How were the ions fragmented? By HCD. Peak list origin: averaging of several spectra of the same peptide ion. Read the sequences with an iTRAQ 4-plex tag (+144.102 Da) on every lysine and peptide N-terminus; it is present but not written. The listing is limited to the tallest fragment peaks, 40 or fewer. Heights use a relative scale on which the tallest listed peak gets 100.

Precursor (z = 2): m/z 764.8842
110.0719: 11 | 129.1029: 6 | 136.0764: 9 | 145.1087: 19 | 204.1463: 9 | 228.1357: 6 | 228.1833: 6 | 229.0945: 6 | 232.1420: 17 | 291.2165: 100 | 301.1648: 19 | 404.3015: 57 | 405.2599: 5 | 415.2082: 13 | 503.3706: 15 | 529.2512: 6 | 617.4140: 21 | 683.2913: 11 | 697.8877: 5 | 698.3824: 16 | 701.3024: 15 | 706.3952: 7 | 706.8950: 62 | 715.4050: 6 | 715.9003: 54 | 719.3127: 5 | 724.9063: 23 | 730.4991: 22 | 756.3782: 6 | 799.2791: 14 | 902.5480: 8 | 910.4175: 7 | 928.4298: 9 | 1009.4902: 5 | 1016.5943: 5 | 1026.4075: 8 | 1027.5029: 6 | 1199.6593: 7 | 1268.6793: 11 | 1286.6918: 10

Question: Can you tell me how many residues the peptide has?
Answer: Number of residues: 11.

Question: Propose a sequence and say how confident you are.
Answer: SS(+79.97)NNGDINVIK (99%)

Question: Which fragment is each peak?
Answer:
145.1087 → intact tag
204.1463 → a1+
228.1357 → int. IN
229.0945 → int. NN
232.1420 → b1+
291.2165 → y1+
301.1648 → b2-H3PO4+
404.3015 → y2+
415.2082 → b3-H3PO4+
503.3706 → y3+
529.2512 → b4-H3PO4+
617.4140 → y4+
701.3024 → b6-H3PO4+
715.9003 → precursor-H3PO4++
730.4991 → y5+
756.3782 → precursor-NH3++
799.2791 → b6+
902.5480 → y7+
928.4298 → b8-H3PO4+
1016.5943 → y8+
1026.4075 → b8+
1027.5029 → b9-H3PO4+
1199.6593 → y10-H3PO4+

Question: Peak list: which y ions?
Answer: y1, y2, y3, y4, y5, y7 and y8.

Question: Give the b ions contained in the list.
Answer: b1, b6 and b8.

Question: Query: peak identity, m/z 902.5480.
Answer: The peak at m/z 902.5480 is y7+: the last 7 residues (GDINVIK), charge 1+.